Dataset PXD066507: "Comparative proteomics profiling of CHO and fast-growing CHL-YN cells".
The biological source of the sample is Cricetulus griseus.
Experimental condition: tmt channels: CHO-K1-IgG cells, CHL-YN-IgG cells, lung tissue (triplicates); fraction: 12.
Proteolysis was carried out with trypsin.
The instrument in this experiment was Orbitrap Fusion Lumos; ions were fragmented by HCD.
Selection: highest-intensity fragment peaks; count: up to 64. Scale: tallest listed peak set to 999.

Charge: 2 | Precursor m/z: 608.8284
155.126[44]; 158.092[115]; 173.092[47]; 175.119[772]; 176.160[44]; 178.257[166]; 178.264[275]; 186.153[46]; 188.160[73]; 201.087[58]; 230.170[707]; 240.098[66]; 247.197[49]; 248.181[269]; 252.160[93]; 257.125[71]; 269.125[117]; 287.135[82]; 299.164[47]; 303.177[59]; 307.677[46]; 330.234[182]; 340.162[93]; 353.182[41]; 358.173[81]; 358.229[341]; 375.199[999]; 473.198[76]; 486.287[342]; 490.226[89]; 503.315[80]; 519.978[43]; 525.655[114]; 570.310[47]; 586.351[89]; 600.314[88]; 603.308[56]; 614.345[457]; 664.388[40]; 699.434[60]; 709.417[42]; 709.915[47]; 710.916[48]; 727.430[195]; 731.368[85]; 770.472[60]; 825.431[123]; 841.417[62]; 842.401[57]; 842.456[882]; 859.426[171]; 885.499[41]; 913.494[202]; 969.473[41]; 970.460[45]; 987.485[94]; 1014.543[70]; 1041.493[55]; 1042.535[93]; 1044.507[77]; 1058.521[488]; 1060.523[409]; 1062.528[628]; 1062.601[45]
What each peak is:
  175.119 y1
  375.199 y3
  490.226 y4
  603.308 y5
  731.368 y6
  859.426 y7
  358.229 b1
  486.287 b2
  614.345 b3
  727.430 b4
  842.456 b5
  913.494 b6
  1042.535 b7
  158.092 y1-NH3
  287.135 y2-NH3
  358.173 y3-NH3
  473.198 y4-NH3
  841.417 y7-H2O
  842.401 y7-NH3
  709.417 b4-H2O
  825.431 b5-NH3
  330.234 a1
  586.351 a3
  699.434 a4
  885.499 a6
  1014.543 a7
  600.314 parent-NH3 2+
  173.092 int AE-CO
  201.087 int AE
  257.125 int QQ
  230.170 tag ion
Proposed peptides:
1. (+229.16)-QQQLDAER (99%)
Mods: a TMT 6/10/11-plex tag on the N-terminus; Bond coverage: 7 of 7; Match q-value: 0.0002; Precursor neutral mass: 1215.642 Da